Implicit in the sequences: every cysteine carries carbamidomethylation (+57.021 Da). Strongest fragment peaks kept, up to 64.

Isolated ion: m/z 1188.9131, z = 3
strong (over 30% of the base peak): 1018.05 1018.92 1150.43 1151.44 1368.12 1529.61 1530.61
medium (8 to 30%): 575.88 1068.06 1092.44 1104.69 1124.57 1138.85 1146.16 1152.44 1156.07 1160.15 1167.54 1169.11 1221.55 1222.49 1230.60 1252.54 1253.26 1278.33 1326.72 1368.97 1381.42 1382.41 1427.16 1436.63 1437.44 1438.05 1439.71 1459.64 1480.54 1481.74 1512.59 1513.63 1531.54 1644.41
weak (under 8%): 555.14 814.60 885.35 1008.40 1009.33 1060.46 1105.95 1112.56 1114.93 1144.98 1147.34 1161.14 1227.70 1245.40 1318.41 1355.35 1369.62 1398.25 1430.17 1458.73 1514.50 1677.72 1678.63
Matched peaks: y10 1150.43, y10++ 575.88, y11 +A 1221.55, y12 +C 1381.42, y13 +V 1480.54, y19++ 1018.05, y21++ +NV 1124.57, y22++ +A 1160.15, y24++ +N[+0.9840]A 1253.26, b9 1060.46, b21++ 1092.44, b29++ 1529.61, b5-H2O 555.14, b14-H2O 1512.59, y10 M+1 1151.44, y11 M+1 1222.49, y12 M+1 1382.41
Ranked matches:
1) CLGELICTLN[+0.9840]AANVPAGTEVVCAPPTAYIDFAR - low
2) CLGELICTLNAANVPAGTEVVCAPPTAYIDFAR with an M+1 precursor - very low
3) CLGELICTLNAAN[+0.9840]VPAGTEVVCAPPTAYIDFAR - very low
Precursor neutral mass: 3563.717 Da

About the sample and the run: enzyme=trypsin. Fragmentation mode: CID. Expect fragment mass errors of up to 0.5 m/z.